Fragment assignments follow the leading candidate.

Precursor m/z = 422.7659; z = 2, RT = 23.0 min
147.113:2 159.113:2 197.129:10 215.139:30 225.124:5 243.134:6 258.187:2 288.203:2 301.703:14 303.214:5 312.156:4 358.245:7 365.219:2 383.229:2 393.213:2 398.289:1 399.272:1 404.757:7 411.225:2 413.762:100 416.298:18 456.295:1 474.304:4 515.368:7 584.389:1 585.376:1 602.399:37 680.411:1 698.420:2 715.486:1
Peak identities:
| m/z | ion |
|---|---|
| 147.113 | y1 +K |
| 303.214 | y2 +R |
| 416.298 | y3 +L |
| 515.368 | y4 +V |
| 258.187 | y4^2+ |
| 602.399 | y5 +S |
| 301.703 | y5^2+ |
| 715.486 | y6 +L |
| 358.245 | y6^2+ |
| 243.134 | b2 +EL |
| 698.420 | b6 |
| 398.289 | y3-18 |
| 399.272 | y3-17 |
| 584.389 | y5-18 |
| 585.376 | y5-17 |
| 225.124 | b2-18 |
| 312.156 | b3-18 |
| 411.225 | b4-18 |
| 680.411 | b6-18 |
| 215.139 | a2 |
| 413.762 | precursor-18^2+ |
| 456.295 | int(SVLR) |
Putative IDs:
1. ELSVLRK - 99%
Mods: none | Theoretical neutral mass: 843.5178 Da | Precursor mass error: -0.7 ppm | Explained intensity: 89% | Bond coverage: 6 of 6

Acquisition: The method of fragmentation was HCD. The sample consists of synthetic peptides.